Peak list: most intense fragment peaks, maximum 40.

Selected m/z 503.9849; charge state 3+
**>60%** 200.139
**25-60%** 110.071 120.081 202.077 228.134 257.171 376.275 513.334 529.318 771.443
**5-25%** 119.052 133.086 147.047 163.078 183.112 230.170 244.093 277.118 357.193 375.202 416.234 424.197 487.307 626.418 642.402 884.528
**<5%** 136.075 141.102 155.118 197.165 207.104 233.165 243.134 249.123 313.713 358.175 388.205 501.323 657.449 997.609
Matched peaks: y1 +K(tmt) (376.275); y2 +H (513.334); y2(2+) (257.171); y3 +L (626.418); y3(2+) (313.713); b2 +(tmt)-N(deam)A (416.234); b3 +I (529.318); b4 +I (642.402); b5 +E (771.443); b6 +L (884.528); b7 +L (997.609); a3 (501.323); internal IE (243.134); Imm-H (110.071); whole tag (230.170)
Proposed sequence: (tmt)-N(deam)AIIELLHK(tmt) (prob. 0.95)
Mods: a TMT 6/10/11-plex tag on the N-terminus, deamidation on N1 and a TMT 6/10/11-plex tag on K9 | Formula: C64[13C]8H122N14[15N]2O18 | Calculated mass: 1508.9332 Da | Explained intensity: 48% | Backbone bonds with an ion: 7 of 8 | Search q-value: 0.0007 | From protein: DUF4760 domain-containing protein (EU348_21655, A0A411DTC2) | Residues: 118-126 | Measured neutral mass: 1508.933 Da

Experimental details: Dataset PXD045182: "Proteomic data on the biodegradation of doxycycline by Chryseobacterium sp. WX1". Sample species: Chryseobacterium sp. P567. Recorded for this sample: strain: WX1; material: cells; time: 24 h; medium: doxycycline degradation medium. The digestion used trypsin. Instrument = Orbitrap Exploris 480; fragmentation = HCD.